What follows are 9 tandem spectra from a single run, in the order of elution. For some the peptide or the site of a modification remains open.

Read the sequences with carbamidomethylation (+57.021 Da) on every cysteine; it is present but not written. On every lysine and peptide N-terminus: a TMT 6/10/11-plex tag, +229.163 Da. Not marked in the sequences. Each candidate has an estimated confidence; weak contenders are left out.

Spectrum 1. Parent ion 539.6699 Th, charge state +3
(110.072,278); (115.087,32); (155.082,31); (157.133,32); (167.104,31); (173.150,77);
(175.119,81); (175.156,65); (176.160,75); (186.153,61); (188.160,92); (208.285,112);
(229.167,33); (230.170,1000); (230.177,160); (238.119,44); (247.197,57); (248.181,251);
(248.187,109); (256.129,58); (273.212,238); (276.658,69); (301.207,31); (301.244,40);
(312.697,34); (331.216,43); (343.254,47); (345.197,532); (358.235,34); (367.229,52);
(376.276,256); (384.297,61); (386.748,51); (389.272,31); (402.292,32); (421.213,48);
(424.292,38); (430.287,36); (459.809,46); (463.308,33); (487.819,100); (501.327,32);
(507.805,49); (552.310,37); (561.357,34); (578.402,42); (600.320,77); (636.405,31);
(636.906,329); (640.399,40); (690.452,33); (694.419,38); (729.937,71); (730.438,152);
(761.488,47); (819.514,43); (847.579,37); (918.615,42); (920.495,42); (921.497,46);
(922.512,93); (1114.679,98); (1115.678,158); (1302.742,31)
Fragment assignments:
376.276 y1
847.579 y3
424.292 y3++
918.615 y4
459.809 y4++
636.906 y8++
345.197 b1
600.320 b4
238.119 PGT-H2O internal
256.129 PGT internal
230.170 tag ion
Call: DPGTVANKK, 0.99

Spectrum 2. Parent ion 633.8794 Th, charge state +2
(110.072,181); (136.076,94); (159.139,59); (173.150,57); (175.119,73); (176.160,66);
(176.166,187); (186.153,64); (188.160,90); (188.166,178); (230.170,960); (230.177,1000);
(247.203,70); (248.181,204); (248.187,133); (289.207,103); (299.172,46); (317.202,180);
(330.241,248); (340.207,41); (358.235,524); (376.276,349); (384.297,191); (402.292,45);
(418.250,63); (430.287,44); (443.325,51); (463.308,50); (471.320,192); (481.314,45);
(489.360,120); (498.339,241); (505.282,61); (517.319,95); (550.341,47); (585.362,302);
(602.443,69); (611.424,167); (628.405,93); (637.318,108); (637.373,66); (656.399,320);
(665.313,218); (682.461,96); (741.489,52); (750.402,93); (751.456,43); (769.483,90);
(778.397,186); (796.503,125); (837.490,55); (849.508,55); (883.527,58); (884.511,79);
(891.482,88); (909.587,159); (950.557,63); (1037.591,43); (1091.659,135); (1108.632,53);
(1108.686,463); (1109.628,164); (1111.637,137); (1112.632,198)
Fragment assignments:
376.276 y1
489.360 y2
602.443 y3
849.508 y5
950.557 y6
317.202 b1
418.250 b2
505.282 b3
665.313 b4
778.397 b5
891.482 b6
289.207 a1
637.318 a4
750.402 a5
230.170 tag ion
Call: STSCLLK, 0.99

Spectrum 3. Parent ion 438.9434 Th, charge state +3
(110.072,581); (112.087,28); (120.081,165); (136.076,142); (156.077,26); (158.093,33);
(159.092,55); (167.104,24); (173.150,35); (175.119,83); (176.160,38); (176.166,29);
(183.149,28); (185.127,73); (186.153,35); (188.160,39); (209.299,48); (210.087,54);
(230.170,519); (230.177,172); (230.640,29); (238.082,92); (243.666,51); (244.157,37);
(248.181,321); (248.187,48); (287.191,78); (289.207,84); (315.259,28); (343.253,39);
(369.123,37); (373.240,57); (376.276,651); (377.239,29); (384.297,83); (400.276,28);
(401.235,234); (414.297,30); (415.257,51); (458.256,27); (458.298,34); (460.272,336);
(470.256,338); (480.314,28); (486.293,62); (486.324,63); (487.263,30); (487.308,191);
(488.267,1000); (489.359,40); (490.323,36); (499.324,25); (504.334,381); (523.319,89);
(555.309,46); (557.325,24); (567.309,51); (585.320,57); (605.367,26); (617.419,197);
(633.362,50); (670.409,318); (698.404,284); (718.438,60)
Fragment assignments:
376.276 y1
504.334 y2
617.419 y3
287.191 b1
401.235 b2
488.267 b3
585.320 b4
698.404 b5
486.324 y2-H2O
487.308 y2-NH3
244.157 y2-NH3++
470.256 b3-H2O
567.309 b4-H2O
373.240 a2
460.272 a3
557.325 a4
670.409 a5
230.170 tag ion
Call: GNSPLLQK, 0.99

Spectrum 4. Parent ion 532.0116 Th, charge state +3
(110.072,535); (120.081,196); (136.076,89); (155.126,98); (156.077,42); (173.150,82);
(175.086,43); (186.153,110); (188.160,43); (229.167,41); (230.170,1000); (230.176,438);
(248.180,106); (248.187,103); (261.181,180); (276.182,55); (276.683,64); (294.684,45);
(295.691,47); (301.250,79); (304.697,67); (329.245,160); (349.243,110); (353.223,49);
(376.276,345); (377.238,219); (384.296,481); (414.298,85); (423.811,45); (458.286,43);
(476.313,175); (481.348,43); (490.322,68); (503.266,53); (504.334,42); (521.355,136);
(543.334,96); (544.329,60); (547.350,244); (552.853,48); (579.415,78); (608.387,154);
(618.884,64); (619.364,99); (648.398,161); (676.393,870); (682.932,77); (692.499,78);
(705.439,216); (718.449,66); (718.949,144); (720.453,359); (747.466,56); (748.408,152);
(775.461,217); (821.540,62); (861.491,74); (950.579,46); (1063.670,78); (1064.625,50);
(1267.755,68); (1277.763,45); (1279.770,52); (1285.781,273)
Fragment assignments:
376.276 y1
423.811 y3++
552.853 y5++
377.238 b1
490.322 b2
619.364 b3
748.408 b4
861.491 b5
349.243 a1
120.081 F immonium
230.170 tag ion
Call: FIEELKK, 0.45 / FLEELKK, 0.45

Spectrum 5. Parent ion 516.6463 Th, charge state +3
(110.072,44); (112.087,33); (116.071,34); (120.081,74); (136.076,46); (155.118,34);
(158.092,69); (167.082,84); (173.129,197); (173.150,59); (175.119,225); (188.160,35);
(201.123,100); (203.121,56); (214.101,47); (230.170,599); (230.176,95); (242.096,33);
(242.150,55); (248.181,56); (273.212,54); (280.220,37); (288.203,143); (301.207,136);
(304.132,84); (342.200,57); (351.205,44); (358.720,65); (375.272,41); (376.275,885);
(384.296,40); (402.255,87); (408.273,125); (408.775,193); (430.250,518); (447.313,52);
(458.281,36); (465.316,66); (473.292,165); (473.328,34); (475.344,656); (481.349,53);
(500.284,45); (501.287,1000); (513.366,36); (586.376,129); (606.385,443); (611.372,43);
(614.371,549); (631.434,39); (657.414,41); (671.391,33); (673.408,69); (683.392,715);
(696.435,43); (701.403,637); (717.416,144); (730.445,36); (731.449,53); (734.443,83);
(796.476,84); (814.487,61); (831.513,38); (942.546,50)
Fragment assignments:
376.275 y1
475.344 y2
606.385 y3
734.443 y4
301.207 b1
430.250 b2
501.287 b3
614.371 b4
701.403 b5
814.487 b6
942.546 b7
717.416 y4-NH3
683.392 b5-H2O
796.476 b6-H2O
273.212 a1
402.255 a2
473.292 a3
586.376 a4
673.408 a5
173.129 IS-CO internal
201.123 IS internal
242.150 LQ internal
230.170 tag ion
Call: AEAISLQMVK, 0.99

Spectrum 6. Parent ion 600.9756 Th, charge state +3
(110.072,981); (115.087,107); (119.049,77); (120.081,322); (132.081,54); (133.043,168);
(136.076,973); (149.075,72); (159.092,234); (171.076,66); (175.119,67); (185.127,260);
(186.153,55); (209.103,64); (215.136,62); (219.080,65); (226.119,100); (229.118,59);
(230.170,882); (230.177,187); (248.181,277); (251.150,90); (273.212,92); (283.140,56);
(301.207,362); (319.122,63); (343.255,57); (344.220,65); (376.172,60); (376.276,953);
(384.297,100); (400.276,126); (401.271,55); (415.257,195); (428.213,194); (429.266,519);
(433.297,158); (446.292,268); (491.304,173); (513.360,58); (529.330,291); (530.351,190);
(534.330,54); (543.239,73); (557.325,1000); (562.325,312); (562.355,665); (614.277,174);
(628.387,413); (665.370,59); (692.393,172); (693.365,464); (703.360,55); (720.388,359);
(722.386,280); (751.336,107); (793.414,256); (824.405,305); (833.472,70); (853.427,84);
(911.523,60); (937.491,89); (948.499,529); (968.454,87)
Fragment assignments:
376.276 y1
562.355 y2
722.386 y3
853.427 y4
968.454 y5
301.207 b1
429.266 b2
557.325 b3
720.388 b4
833.472 b5
948.499 b6
703.360 b4-NH3
273.212 a1
401.271 a2
529.330 a3
692.393 a4
229.118 LD internal
133.043 C(cam) immonium
136.076 Y immonium
159.092 W immonium
230.170 tag ion
Call: AQQYLDMCWK, 0.99

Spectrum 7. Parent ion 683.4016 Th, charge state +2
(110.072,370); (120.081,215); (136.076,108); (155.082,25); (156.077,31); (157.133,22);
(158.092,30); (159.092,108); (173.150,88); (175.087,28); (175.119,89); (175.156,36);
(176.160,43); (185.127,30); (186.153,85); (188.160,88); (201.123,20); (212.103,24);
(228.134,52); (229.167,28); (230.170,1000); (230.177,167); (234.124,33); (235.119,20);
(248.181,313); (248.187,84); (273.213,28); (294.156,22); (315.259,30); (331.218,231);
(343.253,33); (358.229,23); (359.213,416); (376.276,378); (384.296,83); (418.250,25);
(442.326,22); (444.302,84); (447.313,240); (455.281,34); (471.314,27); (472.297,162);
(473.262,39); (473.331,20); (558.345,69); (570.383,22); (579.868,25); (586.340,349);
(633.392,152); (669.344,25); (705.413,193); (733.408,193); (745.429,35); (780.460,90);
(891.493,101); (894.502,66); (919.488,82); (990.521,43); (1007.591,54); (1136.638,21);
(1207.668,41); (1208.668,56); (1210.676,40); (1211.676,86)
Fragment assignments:
376.276 y1
447.313 y2
633.392 y3
780.460 y4
894.502 y5
1007.591 y6
359.213 b1
472.297 b2
586.340 b3
733.408 b4
919.488 b5
990.521 b6
331.218 a1
444.302 a2
558.345 a3
705.413 a4
891.493 a5
228.134 LN internal
120.081 F immonium
159.092 W immonium
230.170 tag ion
Call: ELNFWAK, 0.99

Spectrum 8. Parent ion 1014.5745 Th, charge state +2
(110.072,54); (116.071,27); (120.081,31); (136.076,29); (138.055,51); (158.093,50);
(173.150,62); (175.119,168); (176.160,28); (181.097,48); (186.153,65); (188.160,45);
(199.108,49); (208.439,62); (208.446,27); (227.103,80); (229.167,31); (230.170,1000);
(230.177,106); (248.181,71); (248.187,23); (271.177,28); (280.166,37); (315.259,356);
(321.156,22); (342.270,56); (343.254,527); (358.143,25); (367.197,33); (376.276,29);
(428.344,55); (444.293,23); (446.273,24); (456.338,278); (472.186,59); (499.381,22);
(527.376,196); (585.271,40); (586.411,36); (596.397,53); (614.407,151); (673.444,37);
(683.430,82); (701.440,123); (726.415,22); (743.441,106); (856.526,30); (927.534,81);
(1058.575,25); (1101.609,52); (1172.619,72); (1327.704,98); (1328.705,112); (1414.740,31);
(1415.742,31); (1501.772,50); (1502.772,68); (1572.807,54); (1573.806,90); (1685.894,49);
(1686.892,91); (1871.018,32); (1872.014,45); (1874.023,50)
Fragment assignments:
175.119 y1
446.273 y4
743.441 y7
856.526 y8
1101.609 y10
1327.704 y12
1414.740 y13
1501.772 y14
1572.807 y15
1685.894 y16
343.254 b1
456.338 b2
527.376 b3
614.407 b4
701.440 b5
927.534 b7
1058.575 b8
1172.619 b9
158.093 y1-NH3
271.177 y2-NH3
726.415 y7-NH3
596.397 b4-H2O
683.430 b5-H2O
315.259 a1
428.344 a2
499.381 a3
586.411 a4
673.444 a5
181.097 PT-H2O internal
199.108 PT internal
227.103 PE internal
358.143 PEM internal
472.186 PEMN internal
585.271 PEMNL internal
230.170 tag ion
1328.705 y12 iso1
1415.742 y13 iso1
1502.772 y14 iso1
1573.806 y15 iso1
1686.892 y16 iso1
Call: IIASSPEMNLPTVSALR, 0.99

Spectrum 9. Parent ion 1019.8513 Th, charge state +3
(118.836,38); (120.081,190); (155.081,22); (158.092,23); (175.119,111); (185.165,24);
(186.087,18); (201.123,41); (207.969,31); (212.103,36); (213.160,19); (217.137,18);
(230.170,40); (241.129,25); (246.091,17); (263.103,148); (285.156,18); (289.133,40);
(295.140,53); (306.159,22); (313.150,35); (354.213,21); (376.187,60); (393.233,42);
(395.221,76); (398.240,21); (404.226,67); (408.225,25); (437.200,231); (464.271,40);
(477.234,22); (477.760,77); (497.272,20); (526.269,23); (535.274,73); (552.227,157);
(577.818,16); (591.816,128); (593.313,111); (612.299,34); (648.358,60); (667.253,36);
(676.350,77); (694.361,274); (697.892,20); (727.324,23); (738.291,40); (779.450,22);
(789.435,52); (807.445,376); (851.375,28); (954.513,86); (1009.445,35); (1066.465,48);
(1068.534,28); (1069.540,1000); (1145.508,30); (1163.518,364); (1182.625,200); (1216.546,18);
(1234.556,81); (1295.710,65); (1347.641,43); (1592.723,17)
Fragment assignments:
175.119 y1
306.159 y2
437.200 y3
552.227 y4
667.253 y5
738.291 y6
851.375 y7
1009.445 y9
1066.465 y10
1163.518 y11
1234.556 y12
1347.641 y13
1592.723 y16
393.233 b1
464.271 b2
593.313 b3
694.361 b4
807.445 b5
954.513 b6
1069.540 b7
1182.625 b8
1295.710 b9
158.092 y1-NH3
289.133 y2-NH3
1145.508 y11-H2O
1216.546 y12-H2O
676.350 b4-H2O
789.435 b5-H2O
779.450 a5
155.081 PG internal
185.165 LV-CO internal
186.087 AGG internal
212.103 PGG internal
213.160 LV internal
246.091 GGM internal
263.103 FD internal
285.156 VAGG internal
313.150 PGGT internal
376.187 LFD internal
477.234 TLFD internal
497.272 PGGTLA internal
120.081 F immonium
230.170 tag ion
Call: YAETLFDILVAGGMLAPGGTLADDMMR, 0.99

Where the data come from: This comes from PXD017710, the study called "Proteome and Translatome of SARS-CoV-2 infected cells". The sample comes from Homo sapiens. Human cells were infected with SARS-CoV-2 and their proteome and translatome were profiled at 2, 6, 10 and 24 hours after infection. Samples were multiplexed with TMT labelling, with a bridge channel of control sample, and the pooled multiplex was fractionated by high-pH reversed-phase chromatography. Conditions of this sample: run type: fraction series; material: cells; fraction: 6. The digestion used trypsin. Precursors were fragmented using HCD; instrument: Q Exactive HF.